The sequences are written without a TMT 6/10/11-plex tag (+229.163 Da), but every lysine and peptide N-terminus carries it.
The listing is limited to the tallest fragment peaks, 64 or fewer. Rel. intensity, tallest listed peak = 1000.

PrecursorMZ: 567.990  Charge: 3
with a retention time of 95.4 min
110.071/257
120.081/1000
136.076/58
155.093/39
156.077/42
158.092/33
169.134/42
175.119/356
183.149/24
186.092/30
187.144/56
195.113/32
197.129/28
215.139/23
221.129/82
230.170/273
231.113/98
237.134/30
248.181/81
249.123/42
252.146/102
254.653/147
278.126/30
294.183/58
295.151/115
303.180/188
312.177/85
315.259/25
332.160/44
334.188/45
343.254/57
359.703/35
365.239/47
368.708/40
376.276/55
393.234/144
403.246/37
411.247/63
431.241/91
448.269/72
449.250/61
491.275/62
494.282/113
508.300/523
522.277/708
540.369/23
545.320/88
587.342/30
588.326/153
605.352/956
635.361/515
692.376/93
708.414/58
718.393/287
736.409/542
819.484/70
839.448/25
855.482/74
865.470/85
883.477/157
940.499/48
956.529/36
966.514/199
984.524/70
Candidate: YEITFTLPPVHR (almost certain, 99%)
Mods: only the fixed ones
Monoisotopic mass: 1700.9453 Da
Share of listed intensity explained: 88%
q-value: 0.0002
Protein match: Adipose-secreted signaling protein (ADISSP, Q9GZN8)
Location: 64-75
Species: Homo sapiens
Precursor neutral mass: 1700.948 Da
Order not shown by the fragments: none
Fragment annotation: 120.081 (F immonium), 605.352 (y5), 522.277 (b2), 736.409 (b4), 508.300 (y4), 635.361 (b3), 175.119 (y1), 718.393 (b4-H2O), 230.170 (tag ion), 110.071 (H immonium), 966.514 (b6-H2O), 303.180 (y5++), 883.477 (b5), 588.326 (y5-NH3), 254.653 (y4++), 393.234 (b1), 295.151 (y2-NH3), 494.282 (a2), 231.113 (internal TF-H2O), 431.241 (internal PPVH), 865.470 (b5-H2O), 312.177 (y2), 221.129 (internal TF-CO), 855.482 (a5), 984.524 (b6), 819.484 (y7), 411.247 (y3), 491.275 (y4-NH3), 294.183 (internal PPV), 136.076 (Y immonium), 708.414 (a4), 187.144 (internal IT-CO), 365.239 (a1), 334.188 (internal PVH), 249.123 (internal TF), 169.134 (internal PV-CO), 956.529 (a6), 158.092 (y1-NH3), 195.113 (internal PP), 237.134 (internal VH), 197.129 (internal PV), 215.139 (internal IT)

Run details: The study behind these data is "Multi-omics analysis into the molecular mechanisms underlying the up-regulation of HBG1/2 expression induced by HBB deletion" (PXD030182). Species: Homo sapiens. Recorded for this sample: strain: HUDEP2; material: cells; mixed conditions: wild type and HBB knockout. The proteins were cleaved with trypsin. Instrument and fragmentation method: LTQ Orbitrap, HCD.